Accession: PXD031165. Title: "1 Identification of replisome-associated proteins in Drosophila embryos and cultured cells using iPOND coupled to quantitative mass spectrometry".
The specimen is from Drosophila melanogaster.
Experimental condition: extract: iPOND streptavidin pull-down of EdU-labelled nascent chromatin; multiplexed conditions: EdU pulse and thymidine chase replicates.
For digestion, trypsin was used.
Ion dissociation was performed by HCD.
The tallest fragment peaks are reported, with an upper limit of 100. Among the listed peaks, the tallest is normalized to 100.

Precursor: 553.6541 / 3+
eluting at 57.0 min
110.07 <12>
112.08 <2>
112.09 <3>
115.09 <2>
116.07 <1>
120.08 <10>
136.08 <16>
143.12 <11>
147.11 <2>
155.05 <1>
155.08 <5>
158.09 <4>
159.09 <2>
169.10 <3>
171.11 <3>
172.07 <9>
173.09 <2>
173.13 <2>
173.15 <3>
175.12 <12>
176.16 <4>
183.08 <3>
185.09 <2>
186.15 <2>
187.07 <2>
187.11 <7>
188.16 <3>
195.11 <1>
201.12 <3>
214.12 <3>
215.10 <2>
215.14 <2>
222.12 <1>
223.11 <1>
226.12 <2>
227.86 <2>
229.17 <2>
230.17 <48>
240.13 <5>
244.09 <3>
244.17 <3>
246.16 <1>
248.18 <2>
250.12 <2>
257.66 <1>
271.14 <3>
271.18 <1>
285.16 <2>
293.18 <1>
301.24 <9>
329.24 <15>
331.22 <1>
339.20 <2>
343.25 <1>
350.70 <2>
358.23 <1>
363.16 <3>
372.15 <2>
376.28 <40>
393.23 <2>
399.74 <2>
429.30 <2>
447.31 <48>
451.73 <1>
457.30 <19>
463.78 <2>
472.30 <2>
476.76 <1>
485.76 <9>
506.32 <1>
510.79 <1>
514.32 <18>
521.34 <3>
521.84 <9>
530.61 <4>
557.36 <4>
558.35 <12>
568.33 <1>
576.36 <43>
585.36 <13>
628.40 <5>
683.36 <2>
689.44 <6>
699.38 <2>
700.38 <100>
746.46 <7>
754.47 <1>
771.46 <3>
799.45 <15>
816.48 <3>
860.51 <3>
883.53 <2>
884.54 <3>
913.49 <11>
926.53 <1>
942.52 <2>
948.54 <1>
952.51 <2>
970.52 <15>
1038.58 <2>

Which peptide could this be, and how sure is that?
- (tmt)-VQGADVNGLEAK(tmt) (prob. 0.99)

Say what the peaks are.
376.28 y1
447.31 y2
576.36 y3
689.44 y4
746.46 y5
860.51 y6
329.24 b1
457.30 b2
514.32 b3
585.36 b4
700.38 b5
799.45 b6
913.49 b7
970.52 b8
558.35 y3-H2O
568.33 b4-NH3
683.36 b5-NH3
952.51 b8-H2O
301.24 a1
429.30 a2
557.36 a4
771.46 a6
942.52 a8
143.12 internal-GL-CO
171.11 internal-GL
172.07 internal-NG
187.07 internal-AD
187.11 internal-DV-CO
214.12 internal-VN
215.10 internal-DV
244.09 internal-GAD
271.14 internal-VNG
285.16 internal-NGL
372.15 internal-QGAD
230.17 intact tag

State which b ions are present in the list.
b1, b2, b3, b4, b5, b6, b7 and b8.